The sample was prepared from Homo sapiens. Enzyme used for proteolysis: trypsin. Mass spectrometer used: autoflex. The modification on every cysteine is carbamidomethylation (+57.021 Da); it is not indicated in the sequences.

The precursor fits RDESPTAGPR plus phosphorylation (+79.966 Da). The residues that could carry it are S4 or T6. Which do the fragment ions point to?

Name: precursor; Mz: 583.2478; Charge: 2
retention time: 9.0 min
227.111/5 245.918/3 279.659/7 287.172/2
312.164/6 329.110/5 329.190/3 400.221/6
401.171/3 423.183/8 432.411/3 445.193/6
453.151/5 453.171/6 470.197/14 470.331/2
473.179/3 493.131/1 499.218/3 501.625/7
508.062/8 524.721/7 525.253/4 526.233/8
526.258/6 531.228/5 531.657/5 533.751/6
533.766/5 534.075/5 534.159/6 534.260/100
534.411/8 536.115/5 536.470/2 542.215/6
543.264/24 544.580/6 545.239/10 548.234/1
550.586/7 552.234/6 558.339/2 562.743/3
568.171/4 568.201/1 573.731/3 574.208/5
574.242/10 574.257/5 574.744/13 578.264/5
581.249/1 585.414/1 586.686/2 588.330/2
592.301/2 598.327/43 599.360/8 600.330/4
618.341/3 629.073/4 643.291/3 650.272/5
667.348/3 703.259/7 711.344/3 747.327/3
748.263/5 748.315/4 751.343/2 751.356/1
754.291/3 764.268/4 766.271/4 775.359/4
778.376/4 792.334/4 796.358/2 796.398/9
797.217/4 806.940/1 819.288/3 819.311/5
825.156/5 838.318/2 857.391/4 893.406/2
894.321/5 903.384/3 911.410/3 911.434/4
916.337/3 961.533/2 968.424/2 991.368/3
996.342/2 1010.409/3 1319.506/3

Looking at b4 at 568.171 and y6 at 598.327, the match is with S4, not with T6. The modification is assigned to S4: RDES[Phospho]PTAGPR.

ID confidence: confident, 99%
Labelled peaks: y3-NH3 (312.16) | y3 (329.19) | y4 (400.22) | b3 (401.17) | b4-H3PO4 (470.20) | precursor-H3PO4(2+) (534.26) | b4 (568.17) | precursor-H2O(2+) (574.24) | precursor-NH3(2+) (574.74) | y6 (598.33) | y7-H3PO4 (667.35) | b6-H2O (748.26) | b6 (766.27) | b8-H3PO4 (796.36) | y8-H3PO4 (796.40) | b7-H2O (819.29) | b9-H3PO4 (893.41) | b8 (894.32) | y9-H3PO4 (911.41) | b9 (991.37)